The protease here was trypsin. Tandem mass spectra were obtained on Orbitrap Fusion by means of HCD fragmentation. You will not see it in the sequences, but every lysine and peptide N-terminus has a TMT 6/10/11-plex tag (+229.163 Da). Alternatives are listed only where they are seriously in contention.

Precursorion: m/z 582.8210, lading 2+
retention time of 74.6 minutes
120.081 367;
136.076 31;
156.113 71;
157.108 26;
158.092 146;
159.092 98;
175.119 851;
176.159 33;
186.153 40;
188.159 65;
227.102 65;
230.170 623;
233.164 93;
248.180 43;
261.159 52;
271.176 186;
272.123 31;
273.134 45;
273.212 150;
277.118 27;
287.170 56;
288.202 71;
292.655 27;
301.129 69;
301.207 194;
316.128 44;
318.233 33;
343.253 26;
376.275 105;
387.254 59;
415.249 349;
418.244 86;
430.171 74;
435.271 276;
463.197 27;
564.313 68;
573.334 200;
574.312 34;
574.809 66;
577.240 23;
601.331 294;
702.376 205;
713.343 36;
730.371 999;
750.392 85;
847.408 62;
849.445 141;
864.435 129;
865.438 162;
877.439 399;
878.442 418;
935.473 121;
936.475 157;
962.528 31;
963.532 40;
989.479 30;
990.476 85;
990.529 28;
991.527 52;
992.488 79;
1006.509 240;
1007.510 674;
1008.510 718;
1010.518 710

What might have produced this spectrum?
ANWEFLR (0.99)

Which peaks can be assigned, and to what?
{"120.08": "imm. F", "157.11": "y1-H2O", "158.09": "y1-NH3", "159.09": "imm. W", "175.12": "y1", "230.17": "intact tag", "233.16": "int FL-CO", "261.16": "int FL", "271.18": "y2-NH3", "273.13": "int NW-CO", "273.21": "a1", "277.12": "int EF", "288.20": "y2", "301.13": "int NW", "301.21": "b1", "316.13": "int WE", "387.25": "a2", "415.25": "b2", "418.24": "y3-NH3", "430.17": "int NWE", "435.27": "y3", "463.20": "int WEF", "564.31": "y4", "573.33": "a3", "574.31": "prec-NH3^2+", "577.24": "int NWEF", "601.33": "b3", "702.38": "a4", "713.34": "b4-NH3", "730.37": "b4", "750.39": "y5", "847.41": "y6-NH3", "849.45": "a5", "864.44": "y6", "877.44": "b5", "878.44": "b5 M+1", "962.53": "a6", "990.53": "b6"}